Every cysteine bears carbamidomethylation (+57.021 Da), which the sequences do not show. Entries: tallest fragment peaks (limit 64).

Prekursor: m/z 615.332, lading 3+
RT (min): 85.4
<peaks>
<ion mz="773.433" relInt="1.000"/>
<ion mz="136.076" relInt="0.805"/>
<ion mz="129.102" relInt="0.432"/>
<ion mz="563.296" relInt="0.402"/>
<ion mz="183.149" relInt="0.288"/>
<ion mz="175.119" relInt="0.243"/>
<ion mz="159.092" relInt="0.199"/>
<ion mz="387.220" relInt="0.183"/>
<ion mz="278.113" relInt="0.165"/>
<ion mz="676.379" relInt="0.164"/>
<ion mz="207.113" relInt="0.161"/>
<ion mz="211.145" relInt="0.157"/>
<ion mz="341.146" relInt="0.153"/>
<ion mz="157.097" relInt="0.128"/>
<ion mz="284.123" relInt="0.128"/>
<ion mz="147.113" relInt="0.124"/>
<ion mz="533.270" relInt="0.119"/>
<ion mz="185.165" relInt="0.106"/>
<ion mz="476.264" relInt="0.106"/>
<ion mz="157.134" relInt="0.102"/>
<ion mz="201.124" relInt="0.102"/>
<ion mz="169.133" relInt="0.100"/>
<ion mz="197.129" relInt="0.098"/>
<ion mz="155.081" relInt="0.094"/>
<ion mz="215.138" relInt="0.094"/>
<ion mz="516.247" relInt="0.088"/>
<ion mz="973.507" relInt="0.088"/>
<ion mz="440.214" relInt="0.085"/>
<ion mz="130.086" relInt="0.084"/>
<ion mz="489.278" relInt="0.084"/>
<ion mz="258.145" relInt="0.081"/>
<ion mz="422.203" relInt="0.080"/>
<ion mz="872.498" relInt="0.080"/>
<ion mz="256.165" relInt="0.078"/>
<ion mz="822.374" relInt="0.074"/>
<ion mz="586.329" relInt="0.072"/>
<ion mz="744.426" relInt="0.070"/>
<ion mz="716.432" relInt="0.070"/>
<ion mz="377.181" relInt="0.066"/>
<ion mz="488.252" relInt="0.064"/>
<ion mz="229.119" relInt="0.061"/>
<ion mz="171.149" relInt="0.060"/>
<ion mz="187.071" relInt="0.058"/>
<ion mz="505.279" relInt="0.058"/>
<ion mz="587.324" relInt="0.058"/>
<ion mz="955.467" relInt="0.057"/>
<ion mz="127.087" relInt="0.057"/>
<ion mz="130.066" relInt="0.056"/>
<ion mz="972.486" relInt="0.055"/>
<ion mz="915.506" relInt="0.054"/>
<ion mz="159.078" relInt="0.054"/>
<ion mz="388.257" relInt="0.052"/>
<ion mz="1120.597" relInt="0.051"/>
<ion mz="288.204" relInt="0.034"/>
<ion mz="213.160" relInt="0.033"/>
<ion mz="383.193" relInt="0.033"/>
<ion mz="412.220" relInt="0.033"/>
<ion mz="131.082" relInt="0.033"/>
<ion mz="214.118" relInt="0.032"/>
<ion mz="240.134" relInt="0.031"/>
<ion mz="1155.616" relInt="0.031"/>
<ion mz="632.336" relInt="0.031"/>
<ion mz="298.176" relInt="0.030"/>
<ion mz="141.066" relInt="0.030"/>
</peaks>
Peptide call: GVYNVVGPGEVPLSAVMR
Confidence in the match: confident
Calculated mass: 1842.9662 Da
Matched intensity: 74%
Backbone bonds with an ion: 10 of 17
From protein: UDP-glucose 4-epimerase (MXAN_1947, Q1DAY8)
Protein's organism: Myxococcus xanthus
Residues the ladder does not order: G1-V2, Y3-V5, P8-E10, A15-M17
Matched peaks: 175.119 is y1 +R; 476.264 is y4 +AVM; 563.296 is y5 +S; 676.379 is y6 +L; 773.433 is y7 +P; 387.220 is y7++; 872.498 is y8 +V; 1155.616 is y11 +PGE; 157.097 is b2 +GV; 533.270 is b5 +YNV; 632.336 is b6 +V; 972.486 is b10; 516.247 is b5-NH3; 129.102 is a2; 505.279 is a5; 127.087 is internal GP-CO; 131.082 is internal SA-CO; 141.066 is internal SA-H2O; 155.081 is internal GP; 159.078 is internal SA; 169.133 is internal VP-CO; 183.149 is internal PL-CO; 187.071 is internal GE; 197.129 is internal VP; 201.124 is internal LS; 211.145 is internal PL; 214.118 is internal NV; 229.119 is internal EV; 240.134 is internal SAV-H2O; 256.165 is internal VVG; 258.145 is internal SAV; 278.113 is internal YN; 284.123 is internal PGE; 298.176 is internal PLS; 341.146 is internal GPGE; 377.181 is internal VYN; 383.193 is internal PGEV; 136.076 is immonium Y

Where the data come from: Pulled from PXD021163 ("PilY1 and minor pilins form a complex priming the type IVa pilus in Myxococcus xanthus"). The sample is from Myxococcus xanthus DK 1622. Sample conditions: strain: DK1622 derivative. Proteins were cut into peptides with trypsin. Run on Q Exactive.